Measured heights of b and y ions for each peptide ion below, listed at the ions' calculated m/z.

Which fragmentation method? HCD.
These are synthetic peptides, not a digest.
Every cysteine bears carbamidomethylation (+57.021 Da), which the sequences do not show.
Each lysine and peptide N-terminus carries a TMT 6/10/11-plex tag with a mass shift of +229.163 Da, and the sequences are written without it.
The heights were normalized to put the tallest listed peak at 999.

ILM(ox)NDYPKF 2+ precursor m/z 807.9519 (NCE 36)
pic 620.397 intensité 999 = y3,
pic 783.460 intensité 989 = y4,
pic 343.254 intensité 549 = b1,
pic 456.338 intensité 300 = b2,
pic 832.444 intensité 280 = b5,
pic 1012.530 intensité 170 = y6,
pic 898.487 intensité 130 = y5,
pic 995.507 intensité 130 = b6,
pic 523.344 intensité 70 = y2,
pic 725.412 intensité 70 = b8++,
pic 1272.650 intensité 70 = y8,
pic 603.374 intensité 50 = b3

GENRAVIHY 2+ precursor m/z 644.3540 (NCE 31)
pic 553.817 intensité 999 = b8++,
pic 319.140 intensité 320 = y2,
pic 969.568 intensité 260 = b7,
pic 485.288 intensité 160 = b7++,
pic 872.474 intensité 120 = y7,
pic 428.746 intensité 100 = b6++,
pic 856.484 intensité 100 = b6,
pic 416.234 intensité 80 = b2,
pic 432.224 intensité 40 = y3,
pic 343.693 intensité 30 = b4++,
pic 602.330 intensité 30 = y5,
pic 686.378 intensité 30 = b4,
pic 758.431 intensité 30 = y6,
pic 182.081 intensité 20 = y1,
pic 379.211 intensité 20 = b5++,
pic 530.277 intensité 20 = b3,
pic 531.293 intensité 20 = y4,
pic 757.415 intensité 20 = b5,
pic 287.192 intensité 10 = b1,
pic 1001.516 intensité 10 = y8

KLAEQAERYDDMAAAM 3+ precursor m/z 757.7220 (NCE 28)
pic 1026.035 intensité 999 = b14++,
pic 150.058 intensité 770 = y1,
pic 221.095 intensité 770 = y2,
pic 990.517 intensité 770 = b13++,
pic 1061.554 intensité 428 = b15++,
pic 889.478 intensité 314 = b11++,
pic 954.998 intensité 314 = b12++,
pic 450.800 intensité 171 = b4++,
pic 386.278 intensité 114 = b3++,
pic 831.964 intensité 114 = b10++,
pic 292.133 intensité 86 = y3,
pic 514.829 intensité 86 = b5++,
pic 550.347 intensité 86 = b6++,
pic 614.869 intensité 86 = b7++,
pic 294.218 intensité 57 = b1++,
pic 350.760 intensité 57 = b2++,
pic 692.919 intensité 57 = b8++,
pic 363.170 intensité 29 = y4,
pic 587.428 intensité 29 = b1

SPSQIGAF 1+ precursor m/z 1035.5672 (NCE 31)
pic 629.346 intensité 999 = b4,
pic 742.430 intensité 509 = b5,
pic 317.202 intensité 490 = b1,
pic 799.451 intensité 340 = b6,
pic 870.488 intensité 280 = b7,
pic 719.372 intensité 200 = y7,
pic 501.287 intensité 190 = b3,
pic 407.229 intensité 20 = y4,
pic 414.255 intensité 10 = b2,
pic 535.287 intensité 10 = y5

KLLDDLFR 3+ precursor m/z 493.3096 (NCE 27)
pic 522.329 intensité 999 = b5++,
pic 464.815 intensité 470 = b4++,
pic 435.271 intensité 400 = y3,
pic 578.871 intensité 310 = b6++,
pic 652.405 intensité 210 = b7++,
pic 175.119 intensité 190 = y1,
pic 550.298 intensité 160 = y4,
pic 407.302 intensité 100 = b3++,
pic 294.218 intensité 70 = b1++,
pic 350.760 intensité 70 = b2++,
pic 665.325 intensité 40 = y5,
pic 891.493 intensité 30 = y7,
pic 778.409 intensité 20 = y6,
pic 322.187 intensité 10 = y2